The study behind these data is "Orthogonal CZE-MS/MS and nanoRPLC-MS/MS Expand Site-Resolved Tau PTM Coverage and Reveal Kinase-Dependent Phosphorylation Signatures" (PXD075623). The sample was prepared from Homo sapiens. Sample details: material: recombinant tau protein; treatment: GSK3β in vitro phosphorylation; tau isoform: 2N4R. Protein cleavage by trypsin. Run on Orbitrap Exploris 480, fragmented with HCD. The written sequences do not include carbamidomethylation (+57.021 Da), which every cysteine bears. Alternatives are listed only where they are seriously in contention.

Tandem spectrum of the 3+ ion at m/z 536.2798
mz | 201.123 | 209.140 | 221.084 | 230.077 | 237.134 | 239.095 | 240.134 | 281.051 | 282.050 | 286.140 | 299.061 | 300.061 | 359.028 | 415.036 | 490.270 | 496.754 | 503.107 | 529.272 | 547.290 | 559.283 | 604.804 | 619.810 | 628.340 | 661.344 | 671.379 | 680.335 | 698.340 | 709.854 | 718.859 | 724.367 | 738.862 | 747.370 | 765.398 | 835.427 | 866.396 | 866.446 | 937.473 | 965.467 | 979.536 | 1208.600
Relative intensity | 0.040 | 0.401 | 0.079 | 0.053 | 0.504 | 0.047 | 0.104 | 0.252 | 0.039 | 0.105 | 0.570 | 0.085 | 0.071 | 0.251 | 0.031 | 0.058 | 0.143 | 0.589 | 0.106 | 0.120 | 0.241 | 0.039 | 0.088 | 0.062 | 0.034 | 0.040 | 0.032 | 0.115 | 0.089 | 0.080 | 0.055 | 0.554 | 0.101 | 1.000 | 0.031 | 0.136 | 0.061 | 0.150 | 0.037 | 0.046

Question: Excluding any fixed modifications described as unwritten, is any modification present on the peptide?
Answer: Yep: formylation on S3.

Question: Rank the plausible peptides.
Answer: IGS[Formyl]LDNITHVPGGGNK [strong]

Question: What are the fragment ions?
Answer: 286.14 (b3) | 490.27 (y10^2) | 529.27 (y6) | 547.29 (y11^2) | 604.80 (y12^2) | 628.34 (y7) | 661.34 (y13^2) | 709.85 (y14-18^2) | 718.86 (y14^2) | 738.86 (y15-17^2) | 747.37 (y15^2) | 765.40 (y8) | 866.45 (y9) | 979.54 (y10) | 1208.60 (y12)